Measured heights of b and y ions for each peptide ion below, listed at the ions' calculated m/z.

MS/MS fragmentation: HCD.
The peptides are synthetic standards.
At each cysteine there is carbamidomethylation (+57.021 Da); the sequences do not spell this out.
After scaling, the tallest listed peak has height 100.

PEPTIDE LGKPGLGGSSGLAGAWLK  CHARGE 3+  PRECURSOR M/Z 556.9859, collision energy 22
147.113=8 y1
171.113=5 b2
260.197=5 y2
283.687=1 b6^2
299.208=10 b3
312.197=1 b7^2
323.190=11 y6^2
340.708=3 b8^2
379.732=9 y7^2
384.224=10 b9^2
396.261=1 b4
408.242=6 y8^2
427.740=15 b10^2
446.276=5 y3
451.758=10 y9^2
453.282=3 b5
456.251=10 b11^2
495.274=5 y10^2
512.793=28 b12^2
517.313=7 y4
523.785=1 y11^2
548.311=30 b13^2
552.296=3 y12^2
566.366=7 b6
574.335=88 y5
576.822=3 b14^2
608.838=1 y13^2
612.341=3 b15^2
623.388=4 b7
645.372=100 y6
680.409=7 b8
685.875=24 y15^2
705.380=4 b16^2
749.922=7 y16^2
758.456=14 y7
761.922=5 b17^2
767.441=11 b9
778.433=24 y17^2
815.477=30 y8
854.473=7 b10
902.509=11 y9
911.495=16 b11
989.541=1 y10
1024.579=5 b12
1046.563=1 y11
1095.616=1 b13
1103.584=1 y12
1223.674=1 b15

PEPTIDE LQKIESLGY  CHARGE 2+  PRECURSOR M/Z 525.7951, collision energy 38
182.081=100 y1
239.103=72 y2
242.150=26 b2
350.205=1 b6^2
352.187=4 y3
370.245=10 b3
439.219=1 y4
483.329=13 b4
612.372=5 b5
699.404=12 b6
809.440=15 y7
812.488=4 b7
869.509=2 b8
937.499=2 y8

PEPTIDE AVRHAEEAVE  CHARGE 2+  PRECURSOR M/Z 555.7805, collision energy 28
148.060=11 y1
171.113=2 b2
247.129=11 y2
318.166=1 y3
327.214=1 b3
332.680=4 b6^2
397.201=18 b7^2
432.720=100 b8^2
464.273=2 b4
482.254=33 b9^2
535.310=2 b5
664.353=3 b6
793.395=6 b7
864.432=25 b8
963.501=6 b9

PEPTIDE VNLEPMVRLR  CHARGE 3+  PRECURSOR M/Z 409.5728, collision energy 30
175.119=9 y1
214.119=13 b2
288.203=2 y2
327.203=1 b3
337.710=1 y5^2
386.237=100 y6^2
444.304=1 y3
450.758=17 y7^2
507.300=50 y8^2
543.373=1 y4
564.321=71 y9^2
674.413=2 y5
771.466=15 y6
900.508=2 y7

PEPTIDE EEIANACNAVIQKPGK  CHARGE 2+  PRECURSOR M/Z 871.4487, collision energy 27
259.092=40 b2
301.187=100 y3
372.177=24 b3
429.282=35 y4
557.341=24 y5
628.294=18 b6
650.346=24 y12^2
670.425=44 y6
685.864=43 y13^2
742.406=28 y14^2
769.493=25 y7
840.530=11 y8
954.573=20 y9
973.404=10 b9
1072.473=12 b10
1114.604=57 y10
1185.641=47 y11
1299.684=46 y12
1370.721=34 y13

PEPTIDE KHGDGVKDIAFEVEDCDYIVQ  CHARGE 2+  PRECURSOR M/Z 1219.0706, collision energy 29
147.076=20 y1
246.145=13 y2
266.161=12 b2
359.229=6 y3
438.210=17 b4
594.299=11 b6
837.421=13 b8
950.505=16 b9
958.428=52 b17^2
1021.543=17 b10
1039.960=87 b18^2
1096.502=100 b19^2
1146.036=81 b20^2
1168.611=13 b11
1297.654=10 b12

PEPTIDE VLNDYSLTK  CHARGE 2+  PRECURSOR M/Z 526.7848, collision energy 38
147.113=29 y1
213.160=44 b2
248.160=84 y2
327.203=2 b3
361.245=46 y3
442.230=2 b4
448.277=71 y4
611.340=60 y5
726.367=37 y6
840.410=100 y7
953.494=30 y8

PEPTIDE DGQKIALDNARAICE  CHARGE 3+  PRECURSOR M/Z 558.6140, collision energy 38
148.060=100 y1
173.056=16 b2
301.114=32 b3
308.091=48 y2
429.209=15 b4
542.293=27 b5
591.815=25 b11^2
613.330=67 b6
627.333=29 b12^2
648.313=9 y5
683.875=11 b13^2
719.350=11 y6
726.414=11 b7
833.393=11 y7
948.420=12 y8
955.484=3 b9

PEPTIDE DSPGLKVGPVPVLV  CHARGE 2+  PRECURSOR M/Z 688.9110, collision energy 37
118.086=5 y1
203.066=10 b2
231.170=100 y2
300.119=4 b3
330.239=3 y3
357.140=21 b4
377.708=1 b8^2
426.235=9 b9^2
427.292=44 y4
470.225=19 b5
475.769=6 b10^2
524.295=12 b11^2
526.360=1 y5
573.830=1 b12^2
587.882=1 y12^2
598.320=5 b6
623.413=2 y6
697.388=19 b7
754.409=15 b8
851.462=4 b9
907.598=3 y9
950.531=44 b10
1020.682=1 y10
1047.583=1 b11
1077.703=2 y11
1146.652=11 b12
1174.756=1 y12

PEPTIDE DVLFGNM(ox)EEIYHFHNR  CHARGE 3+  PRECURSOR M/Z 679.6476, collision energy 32
175.119=9 y1
215.103=100 b2
287.148=1 y4^2
289.162=16 y2
328.187=29 b3
355.678=5 y5^2
426.221=29 y3
437.209=4 y6^2
475.255=1 b4
493.751=4 y7^2
558.273=5 y8^2
573.289=38 y4
622.794=8 y9^2
696.312=11 y10^2
710.348=39 y5
732.827=2 b12^2
753.333=10 y11^2
781.844=56 y12^2
793.355=1 b7
806.361=1 b13^2
855.378=36 y13^2
873.411=38 y6
911.920=10 y14^2
986.495=14 y7
1115.538=11 y8
1244.581=8 y9
1391.616=1 y10

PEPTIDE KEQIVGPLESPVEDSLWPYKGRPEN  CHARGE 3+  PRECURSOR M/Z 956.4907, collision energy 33
133.061=2 y1
258.145=8 b2
328.192=1 b6^2
359.156=7 y3
376.719=1 b7^2
386.203=14 b3
432.222=3 y7^2
480.749=33 y8^2
497.782=1 b9^2
499.287=17 b4
515.257=2 y4
541.298=2 b10^2
572.279=27 y5
573.788=15 y9^2
589.824=4 b11^2
598.356=31 b5
630.330=2 y10^2
639.359=1 b12^2
655.377=11 b6
673.846=6 y11^2
700.374=16 y6
703.880=2 b13^2
761.393=3 b14^2
804.909=2 b15^2
863.437=11 y7
865.514=5 b8
893.942=10 y15^2
937.458=8 y16^2
960.490=100 y8
994.557=8 b9
1001.979=2 y17^2
1058.521=1 y18^2
1081.589=13 b10
1107.047=7 y19^2
1135.558=14 y20^2
1146.569=19 y9
1148.597=2 b20^2
1185.092=5 y21^2
1241.634=1 y22^2
1259.653=3 y10
1277.710=3 b12
1346.685=4 y11
1461.712=2 y12